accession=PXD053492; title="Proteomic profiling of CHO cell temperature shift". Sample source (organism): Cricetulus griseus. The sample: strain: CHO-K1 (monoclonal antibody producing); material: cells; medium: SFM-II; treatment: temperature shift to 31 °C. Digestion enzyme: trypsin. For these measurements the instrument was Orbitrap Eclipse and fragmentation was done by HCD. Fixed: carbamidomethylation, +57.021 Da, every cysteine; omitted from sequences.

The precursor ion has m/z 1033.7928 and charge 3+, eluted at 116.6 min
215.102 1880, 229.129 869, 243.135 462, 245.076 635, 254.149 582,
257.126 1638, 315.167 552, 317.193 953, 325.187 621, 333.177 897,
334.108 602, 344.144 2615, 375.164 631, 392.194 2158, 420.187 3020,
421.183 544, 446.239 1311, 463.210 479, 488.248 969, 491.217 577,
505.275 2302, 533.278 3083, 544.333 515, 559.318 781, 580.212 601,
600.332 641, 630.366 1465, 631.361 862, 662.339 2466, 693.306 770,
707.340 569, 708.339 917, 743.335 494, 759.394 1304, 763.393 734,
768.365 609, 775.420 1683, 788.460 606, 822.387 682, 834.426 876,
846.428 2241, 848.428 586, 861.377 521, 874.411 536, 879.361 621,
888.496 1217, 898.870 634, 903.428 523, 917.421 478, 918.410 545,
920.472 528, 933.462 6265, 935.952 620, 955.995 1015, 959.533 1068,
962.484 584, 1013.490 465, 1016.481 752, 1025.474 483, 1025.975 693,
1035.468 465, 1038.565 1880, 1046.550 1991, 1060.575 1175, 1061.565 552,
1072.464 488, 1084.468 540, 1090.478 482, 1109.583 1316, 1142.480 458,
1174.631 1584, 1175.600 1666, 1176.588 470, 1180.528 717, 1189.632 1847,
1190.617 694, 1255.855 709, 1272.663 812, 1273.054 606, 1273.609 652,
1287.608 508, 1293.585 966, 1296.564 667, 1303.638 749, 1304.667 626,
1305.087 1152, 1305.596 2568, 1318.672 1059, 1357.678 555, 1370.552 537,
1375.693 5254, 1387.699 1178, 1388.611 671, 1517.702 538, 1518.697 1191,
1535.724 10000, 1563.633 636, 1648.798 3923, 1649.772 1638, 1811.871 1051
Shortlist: {"VDEFPLCGHM[+15.9949]VSDEYEQLSSEALEAAR as its M+1 isotope": 0.55, "VDEFPLCGHM[+15.9949]VSDEYEQ[+0.9840]LSSEALEAAR": 0.30}
The extra dalton could be deamidation or an isotope peak.
Fragment matches, taking the likeliest candidate: 215.10 b2+, 229.13 y2-NH3+, 317.19 y3+, 344.14 b3+, 446.24 y4+, 491.22 b4+, 559.32 y5+, 630.37 y6+, 759.39 y7+, 846.43 y8+, 861.38 b7+, 918.41 b8+, 933.46 y9+, 1046.55 y10+, 1303.64 y12+, 1388.61 b12+